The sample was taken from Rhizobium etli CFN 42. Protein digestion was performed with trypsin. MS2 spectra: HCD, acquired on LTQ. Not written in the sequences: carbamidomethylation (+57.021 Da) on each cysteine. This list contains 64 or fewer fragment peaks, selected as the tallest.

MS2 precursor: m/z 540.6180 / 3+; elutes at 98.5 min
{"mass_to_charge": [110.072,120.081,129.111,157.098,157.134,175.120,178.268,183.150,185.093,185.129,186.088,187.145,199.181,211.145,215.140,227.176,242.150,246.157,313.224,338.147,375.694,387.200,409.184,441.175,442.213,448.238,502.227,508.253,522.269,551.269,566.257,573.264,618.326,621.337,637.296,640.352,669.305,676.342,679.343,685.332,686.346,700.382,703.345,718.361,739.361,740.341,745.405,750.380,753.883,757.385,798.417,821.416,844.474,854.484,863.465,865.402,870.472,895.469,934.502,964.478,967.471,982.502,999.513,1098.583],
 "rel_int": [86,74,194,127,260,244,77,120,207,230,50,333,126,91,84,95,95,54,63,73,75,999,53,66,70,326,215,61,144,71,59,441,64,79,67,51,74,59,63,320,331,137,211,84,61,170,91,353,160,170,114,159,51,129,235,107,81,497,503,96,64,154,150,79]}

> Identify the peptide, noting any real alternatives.
IAAEHVELALADPDR
How sure: firm, 99%

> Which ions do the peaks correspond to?
imm. H 110.072
a2 157.134
y1 175.120
b2 185.129
int AEH 338.147
b7^2 375.694
y3 387.200
int AAEH 409.184
y4 502.227
b5 522.269
y5 573.264
y11^2 618.326
b6 621.337
y6 686.346
y13^2 718.361
b7 750.380
y14^2 753.883
y7 757.385
b8 863.465
y8 870.472
b9 934.502
y9 999.513
y10 1098.583

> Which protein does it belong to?
Histidinol dehydrogenase (hisD, Q2KCN8), residues 324 to 338.

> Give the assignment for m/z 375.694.
m/z 375.694 is identified as b7^2, representing the first 7 residues (IAAEHVE), charge 2+.